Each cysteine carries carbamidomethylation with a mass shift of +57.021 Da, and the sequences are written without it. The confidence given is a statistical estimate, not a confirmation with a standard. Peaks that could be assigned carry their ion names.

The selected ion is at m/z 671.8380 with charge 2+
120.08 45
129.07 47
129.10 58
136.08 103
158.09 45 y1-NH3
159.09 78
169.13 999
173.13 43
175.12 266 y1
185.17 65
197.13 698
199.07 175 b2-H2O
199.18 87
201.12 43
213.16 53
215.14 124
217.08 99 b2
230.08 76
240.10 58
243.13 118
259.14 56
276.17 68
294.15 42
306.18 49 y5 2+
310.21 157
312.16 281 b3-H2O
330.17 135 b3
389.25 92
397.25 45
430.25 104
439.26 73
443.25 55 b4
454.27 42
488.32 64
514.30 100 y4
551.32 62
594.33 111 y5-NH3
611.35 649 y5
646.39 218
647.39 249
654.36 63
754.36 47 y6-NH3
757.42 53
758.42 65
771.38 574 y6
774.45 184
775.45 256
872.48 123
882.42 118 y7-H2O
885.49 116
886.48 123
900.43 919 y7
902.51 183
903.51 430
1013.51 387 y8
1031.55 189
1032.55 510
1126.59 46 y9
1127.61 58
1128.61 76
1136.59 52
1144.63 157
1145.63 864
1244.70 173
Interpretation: ESLIECPPLER (prob. 0.99)
Modifications: only the fixed ones
Elemental formula: C57H95N15O20S
Error: +1.2 ppm
Matched intensity: 35%
Bonds covered: 7 of 10
Source protein: ATP-dependent RNA helicase MAK5 (MAK5, P38112)
Protein's organism: Saccharomyces cerevisiae
Neutral mass: 1341.661 Da
Order taken from the database: E1-S2, P8-E10

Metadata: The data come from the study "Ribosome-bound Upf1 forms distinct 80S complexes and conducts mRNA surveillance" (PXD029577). Origin (species): Saccharomyces cerevisiae. The study asks when and how the nonsense-mediated mRNA decay factors Upf1, Upf2 and Upf3 associate with ribosomes in yeast. FLAG-tagged wild-type and mutant Upf proteins were immunopurified with their bound ribosomes, and the input and immunopurified ribosome fractions were analysed by mass spectrometry. Biological triplicates of each strain were measured in technical triplicate. Experimental condition: method: Orbitrap Fusion Lumos, C-terminal FLAG tag dataset. The digestion used trypsin.